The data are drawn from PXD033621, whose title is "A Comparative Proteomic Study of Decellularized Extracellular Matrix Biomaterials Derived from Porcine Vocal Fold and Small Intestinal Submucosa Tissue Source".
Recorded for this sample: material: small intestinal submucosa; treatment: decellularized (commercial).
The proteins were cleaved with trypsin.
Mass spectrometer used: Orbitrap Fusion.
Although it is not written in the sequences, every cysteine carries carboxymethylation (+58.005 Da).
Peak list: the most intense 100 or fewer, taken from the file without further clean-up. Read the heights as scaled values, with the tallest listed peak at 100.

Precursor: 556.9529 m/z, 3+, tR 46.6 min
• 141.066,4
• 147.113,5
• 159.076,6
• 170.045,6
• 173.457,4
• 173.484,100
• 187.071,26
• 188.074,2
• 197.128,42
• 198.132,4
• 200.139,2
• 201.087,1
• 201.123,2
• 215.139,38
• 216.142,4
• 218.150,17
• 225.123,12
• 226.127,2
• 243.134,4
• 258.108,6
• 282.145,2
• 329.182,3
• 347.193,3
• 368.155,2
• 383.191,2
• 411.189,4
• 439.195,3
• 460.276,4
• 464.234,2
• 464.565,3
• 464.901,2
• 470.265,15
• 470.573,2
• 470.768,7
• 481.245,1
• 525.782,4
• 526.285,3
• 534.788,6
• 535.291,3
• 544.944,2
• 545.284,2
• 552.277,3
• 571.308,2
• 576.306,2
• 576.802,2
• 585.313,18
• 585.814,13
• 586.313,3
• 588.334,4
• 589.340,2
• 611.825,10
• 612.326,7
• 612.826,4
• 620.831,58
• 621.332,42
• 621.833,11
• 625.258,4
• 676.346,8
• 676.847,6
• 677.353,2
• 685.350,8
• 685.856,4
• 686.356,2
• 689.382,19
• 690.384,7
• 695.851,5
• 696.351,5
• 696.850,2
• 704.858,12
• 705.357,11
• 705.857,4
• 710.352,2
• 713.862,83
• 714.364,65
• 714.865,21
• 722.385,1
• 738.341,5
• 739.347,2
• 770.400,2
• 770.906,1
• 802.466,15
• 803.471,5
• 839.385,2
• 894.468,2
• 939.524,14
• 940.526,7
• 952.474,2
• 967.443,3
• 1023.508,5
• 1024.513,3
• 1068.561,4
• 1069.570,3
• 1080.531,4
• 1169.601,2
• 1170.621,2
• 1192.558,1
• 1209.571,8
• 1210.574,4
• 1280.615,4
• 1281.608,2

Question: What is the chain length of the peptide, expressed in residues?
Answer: 15 residues in total.

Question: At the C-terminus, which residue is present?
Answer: Lysine [K].

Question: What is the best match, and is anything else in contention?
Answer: EIGEATEHLTQLEAK
Certainty: firm, 99%
Close rivals: n/a

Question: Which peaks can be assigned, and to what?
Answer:
y13^2	713.862
y13^2 isotope	714.364
y11^2	620.831
y11^2 isotope	621.332
a2	215.139
int(GE)	187.071
y13^2 2nd isotope	714.865
y6	689.382
y10^2	585.313
y2	218.150
y7	802.466
y8^2	470.265
y8	939.524
y10^2 isotope	585.814
y13-18^2	704.858
b2-18	225.123
y11^2 2nd isotope	621.833
y13-18^2 isotope	705.357
y11-18^2	611.825
b11	1209.571
y12^2	685.350
y12-18^2	676.346
y8^2 isotope	470.768
y8 isotope	940.526
y11-18^2 isotope	612.326
y6 isotope	690.384
y9^2	534.788
y12-18^2 isotope	676.847
int(GEA)	258.108
int(GE-28)	159.076
y7 isotope	803.471
y1	147.113
y12^2 isotope	685.856
y9-18^2	525.782
y4	460.276
b2	243.134
y5	588.334
b11 isotope	1210.574
y13-18^2 2nd isotope	705.857
b4-18	411.189
a2 isotope	216.142
y9	1068.561
y11-18^2 2nd isotope	612.826
y3	347.193
int(ATEH)	439.195
y10^2 2nd isotope	586.313
y3-18	329.182
y9 isotope	1069.570
y9^2 isotope	535.291
y9-18^2 isotope	526.285
y2-18	200.139
b3-18	282.145
y12-18^2 2nd isotope	677.353
y10-18^2	576.306
int(GE) isotope	188.074
y2-17	201.123
y14^2	770.400
int(TEH)	368.155
y10-18^2 isotope	576.802
y5 isotope	589.340
b2-18 isotope	226.127
y5-17	571.308
y12^2 2nd isotope	686.356
int(EA)	201.087
y14^2 isotope	770.906